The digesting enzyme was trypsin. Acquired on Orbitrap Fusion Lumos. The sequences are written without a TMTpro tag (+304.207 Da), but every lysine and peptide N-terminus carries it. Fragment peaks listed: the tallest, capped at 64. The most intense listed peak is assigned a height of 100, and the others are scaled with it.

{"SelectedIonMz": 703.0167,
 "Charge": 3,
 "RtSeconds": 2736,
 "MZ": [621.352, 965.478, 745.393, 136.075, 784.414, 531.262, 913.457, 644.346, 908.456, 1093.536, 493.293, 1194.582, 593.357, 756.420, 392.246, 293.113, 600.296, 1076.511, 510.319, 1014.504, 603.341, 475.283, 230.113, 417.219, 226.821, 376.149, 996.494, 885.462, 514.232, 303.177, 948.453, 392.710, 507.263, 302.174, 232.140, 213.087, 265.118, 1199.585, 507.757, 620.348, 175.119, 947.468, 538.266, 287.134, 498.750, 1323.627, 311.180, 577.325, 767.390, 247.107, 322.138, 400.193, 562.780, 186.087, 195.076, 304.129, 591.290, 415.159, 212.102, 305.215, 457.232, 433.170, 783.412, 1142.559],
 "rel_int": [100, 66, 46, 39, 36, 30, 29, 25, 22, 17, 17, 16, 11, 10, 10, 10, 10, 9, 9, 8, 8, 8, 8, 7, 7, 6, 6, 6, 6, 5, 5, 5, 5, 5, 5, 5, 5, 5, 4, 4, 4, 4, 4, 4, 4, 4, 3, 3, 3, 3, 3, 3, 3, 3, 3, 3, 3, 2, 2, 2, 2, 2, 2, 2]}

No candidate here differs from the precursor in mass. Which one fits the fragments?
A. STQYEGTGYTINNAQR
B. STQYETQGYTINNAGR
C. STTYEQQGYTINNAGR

The answer is B.

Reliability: 99%
Identified fragments:
175.119: y1+
232.140: y2+
303.177: y3+
417.219: y4+
531.262: y5+
644.346: y6+
745.393: y7+
908.456: y8+
965.478: y9+
1093.536: y10+
1194.582: y11+
1323.627: y12+
392.246: b1+
493.293: b2+
621.352: b3+
784.414: b4+
913.457: b5+
1014.504: b6+
1142.559: b7+
1199.585: b8+
400.193: y4-NH3+
514.232: y5-NH3+
947.468: y9-H2O+
948.453: y9-NH3+
1076.511: y10-NH3+
538.266: y10-H2O++
475.283: b2-H2O+
603.341: b3-H2O+
767.390: b4-NH3+
996.494: b6-H2O+
593.357: a3+
756.420: a4+
885.462: a5+
186.087: internal-QG
212.102: internal-TQ-H2O
230.113: internal-TQ
247.107: internal-YT-H2O
265.118: internal-YT
287.134: internal-TQG
293.113: internal-YE
304.129: internal-GYT-H2O
322.138: internal-GYT
136.075: Imm-Y
305.215: cleaved tag